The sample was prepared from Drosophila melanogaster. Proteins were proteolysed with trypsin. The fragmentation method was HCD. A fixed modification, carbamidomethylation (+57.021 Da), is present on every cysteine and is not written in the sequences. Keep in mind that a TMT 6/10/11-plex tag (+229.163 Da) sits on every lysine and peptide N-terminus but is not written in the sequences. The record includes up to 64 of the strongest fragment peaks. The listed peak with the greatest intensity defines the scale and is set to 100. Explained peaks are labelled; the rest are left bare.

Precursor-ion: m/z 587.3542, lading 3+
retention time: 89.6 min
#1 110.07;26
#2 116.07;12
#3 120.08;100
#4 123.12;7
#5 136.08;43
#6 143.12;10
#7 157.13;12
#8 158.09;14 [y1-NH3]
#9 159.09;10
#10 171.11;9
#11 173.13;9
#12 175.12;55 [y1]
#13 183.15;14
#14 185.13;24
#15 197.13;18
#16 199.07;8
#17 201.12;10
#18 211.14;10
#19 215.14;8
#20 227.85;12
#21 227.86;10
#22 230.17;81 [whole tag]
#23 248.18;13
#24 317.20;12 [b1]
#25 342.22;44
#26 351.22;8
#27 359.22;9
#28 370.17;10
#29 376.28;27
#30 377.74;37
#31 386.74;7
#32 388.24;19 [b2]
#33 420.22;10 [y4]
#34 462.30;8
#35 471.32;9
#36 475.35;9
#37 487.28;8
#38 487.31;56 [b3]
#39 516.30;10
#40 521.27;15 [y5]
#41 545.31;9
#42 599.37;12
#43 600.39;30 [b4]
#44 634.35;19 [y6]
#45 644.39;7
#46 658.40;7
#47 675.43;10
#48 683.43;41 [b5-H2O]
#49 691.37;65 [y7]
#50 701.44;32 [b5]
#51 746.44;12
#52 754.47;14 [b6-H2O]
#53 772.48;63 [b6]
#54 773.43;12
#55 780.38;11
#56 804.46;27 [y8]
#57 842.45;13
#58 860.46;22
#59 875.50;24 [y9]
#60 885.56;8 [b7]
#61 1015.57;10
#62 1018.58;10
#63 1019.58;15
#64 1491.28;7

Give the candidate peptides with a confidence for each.
SAVITALALGLTSSAR (confidence 0.99)

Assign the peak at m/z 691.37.
The signal at m/z 691.37 is annotated y7: the last 7 residues (GLTSSAR), charge 1+.